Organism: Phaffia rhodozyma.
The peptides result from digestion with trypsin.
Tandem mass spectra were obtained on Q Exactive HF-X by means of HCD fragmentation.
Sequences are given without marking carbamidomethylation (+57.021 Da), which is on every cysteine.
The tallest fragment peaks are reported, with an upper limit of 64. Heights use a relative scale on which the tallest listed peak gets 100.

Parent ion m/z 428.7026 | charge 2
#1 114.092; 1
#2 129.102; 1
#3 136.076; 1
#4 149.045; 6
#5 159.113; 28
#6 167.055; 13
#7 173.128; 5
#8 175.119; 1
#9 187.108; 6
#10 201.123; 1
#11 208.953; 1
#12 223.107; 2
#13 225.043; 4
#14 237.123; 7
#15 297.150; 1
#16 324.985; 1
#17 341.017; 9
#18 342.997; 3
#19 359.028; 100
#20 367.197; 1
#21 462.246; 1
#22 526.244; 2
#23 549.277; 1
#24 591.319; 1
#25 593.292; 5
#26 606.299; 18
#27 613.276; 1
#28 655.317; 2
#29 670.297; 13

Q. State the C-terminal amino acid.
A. R, arginine.

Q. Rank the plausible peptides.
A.
#1 SVGSGFM[+15.9949]R (confident)

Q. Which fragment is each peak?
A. a2 (159.11), y6-CH4SO (606.30), y6 (670.30), b2 (187.11), y4 (526.24), y4-CH4SO (462.25), y1 (175.12), y5-CH4SO (549.28), y5 (613.28)

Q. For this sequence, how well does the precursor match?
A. The m/z should be 428.7027 in theory, so the error is -0.3 ppm.

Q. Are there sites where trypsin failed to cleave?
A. No missed sites.

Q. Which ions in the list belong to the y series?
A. y1, y4, y5 and y6.

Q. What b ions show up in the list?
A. b2.